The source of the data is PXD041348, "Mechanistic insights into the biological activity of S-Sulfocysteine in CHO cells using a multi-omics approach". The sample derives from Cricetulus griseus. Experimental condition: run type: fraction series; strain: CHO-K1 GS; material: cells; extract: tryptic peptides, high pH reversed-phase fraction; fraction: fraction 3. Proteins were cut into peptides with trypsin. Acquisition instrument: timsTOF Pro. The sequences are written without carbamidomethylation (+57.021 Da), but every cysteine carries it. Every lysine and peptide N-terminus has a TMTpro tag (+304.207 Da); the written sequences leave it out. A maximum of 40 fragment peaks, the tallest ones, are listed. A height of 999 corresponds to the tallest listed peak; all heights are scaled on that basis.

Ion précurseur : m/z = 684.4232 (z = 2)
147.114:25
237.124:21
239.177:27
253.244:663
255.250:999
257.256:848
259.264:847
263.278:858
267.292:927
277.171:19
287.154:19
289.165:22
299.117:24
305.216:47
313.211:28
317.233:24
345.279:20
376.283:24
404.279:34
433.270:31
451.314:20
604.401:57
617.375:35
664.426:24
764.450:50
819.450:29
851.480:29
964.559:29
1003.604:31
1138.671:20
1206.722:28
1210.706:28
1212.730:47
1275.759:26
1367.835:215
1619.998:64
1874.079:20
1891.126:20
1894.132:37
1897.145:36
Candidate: VLSPESK (probable, 90%)
PTMs: only the fixed ones | Formula: C49[13C]14H108N10[15N]4O18 | Calculated mass: 1366.8317 Da | Bond coverage: 4 of 6 | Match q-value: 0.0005 | Precursor neutral mass: 1366.832 Da | Order not shown by the fragments: P4-S6
What each peak is:
147.114:25 none
237.124:21 none
239.177:27 none
253.244:663 none
255.250:999 none
257.256:848 none
259.264:847 none
263.278:858 none
267.292:927 none
277.171:19 none
287.154:19 none
289.165:22 none
299.117:24 none
305.216:47 cleaved tag
313.211:28 none
317.233:24 none
345.279:20 none
376.283:24 a1
404.279:34 b1
433.270:31 none
451.314:20 y1
604.401:57 b3
617.375:35 none
664.426:24 none
764.450:50 y4
819.450:29 none
851.480:29 y5
964.559:29 y6
1003.604:31 none
1138.671:20 none
1206.722:28 none
1210.706:28 none
1212.730:47 none
1275.759:26 none
1367.835:215 prec
1619.998:64 none
1874.079:20 none
1891.126:20 none
1894.132:37 none
1897.145:36 none